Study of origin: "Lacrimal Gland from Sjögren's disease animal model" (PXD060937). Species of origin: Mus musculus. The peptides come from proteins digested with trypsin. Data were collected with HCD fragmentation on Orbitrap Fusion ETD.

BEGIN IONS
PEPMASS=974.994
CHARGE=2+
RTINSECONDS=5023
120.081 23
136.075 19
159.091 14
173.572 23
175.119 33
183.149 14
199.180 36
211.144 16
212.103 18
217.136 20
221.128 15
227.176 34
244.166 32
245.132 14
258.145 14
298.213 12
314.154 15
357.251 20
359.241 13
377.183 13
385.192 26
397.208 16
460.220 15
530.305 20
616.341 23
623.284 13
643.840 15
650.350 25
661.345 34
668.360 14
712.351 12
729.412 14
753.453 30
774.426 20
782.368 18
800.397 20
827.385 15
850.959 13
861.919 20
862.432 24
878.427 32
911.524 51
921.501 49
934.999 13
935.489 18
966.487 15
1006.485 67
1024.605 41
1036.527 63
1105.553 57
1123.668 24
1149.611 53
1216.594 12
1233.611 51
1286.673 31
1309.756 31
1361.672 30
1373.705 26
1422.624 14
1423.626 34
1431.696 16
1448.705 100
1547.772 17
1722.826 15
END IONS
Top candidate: IISDFSHLDFIMGLNAR
Assignment confidence: 0.90
Elemental formula: C88H137N23O25S
Monoisotopic mass: 1947.9877 Da
Matched intensity: 31%
Cleavages seen: 10 of 16
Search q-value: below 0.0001
Species: Mus musculus
Measured neutral mass: 1947.973 Da
Fragment ions:
120.081 Imm-F
175.119 y1
199.180 a2
227.176 b2
530.305 y5
643.840 y11^2+
661.345 y6
774.426 y7
800.397 b7
861.919 y15^2+
921.501 y8
966.487 precursor-17^2+
1036.527 y9
1149.611 y10
1286.673 y11
1373.705 y12
1722.826 y15